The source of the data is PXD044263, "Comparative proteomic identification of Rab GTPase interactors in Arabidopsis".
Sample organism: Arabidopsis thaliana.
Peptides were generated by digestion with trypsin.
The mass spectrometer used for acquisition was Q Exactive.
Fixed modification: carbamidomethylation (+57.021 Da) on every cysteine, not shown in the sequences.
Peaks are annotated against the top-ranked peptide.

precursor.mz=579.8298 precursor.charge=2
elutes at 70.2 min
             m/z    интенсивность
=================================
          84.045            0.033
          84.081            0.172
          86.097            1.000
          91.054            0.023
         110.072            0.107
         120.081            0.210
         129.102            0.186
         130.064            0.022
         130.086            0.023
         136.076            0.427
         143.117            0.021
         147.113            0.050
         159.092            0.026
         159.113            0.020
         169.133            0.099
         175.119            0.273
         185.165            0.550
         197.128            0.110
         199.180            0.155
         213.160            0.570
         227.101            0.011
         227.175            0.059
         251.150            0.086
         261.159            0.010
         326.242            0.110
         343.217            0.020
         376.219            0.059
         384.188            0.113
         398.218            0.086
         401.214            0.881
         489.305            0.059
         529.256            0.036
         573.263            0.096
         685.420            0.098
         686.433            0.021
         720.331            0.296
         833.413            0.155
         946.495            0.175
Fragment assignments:
mz,ion
175.12,y1 +R
401.21,y3 +PE
573.26,y5 +GD
720.33,y6 +F
833.41,y7 +L
946.50,y8 +L
213.16,b2 +LV
326.24,b3 +L
384.19,y3-NH3
185.17,a2
199.18,internal LL-CO
227.10,internal PE
227.18,internal LL
261.16,internal LF
84.05,imm E-H2O
86.10,imm L/I
120.08,imm F
Leading candidate: LVLLFGDPER 99%
Elemental formula: C54H87N13O15
Theoretical neutral mass: 1157.6445 Da
Error: +0.5 ppm
Explained intensity: 73%
Bonds covered: 6 of 9
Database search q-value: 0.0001
Order not fixed by the main ion series: L1-V2, G6-D7, P8-E9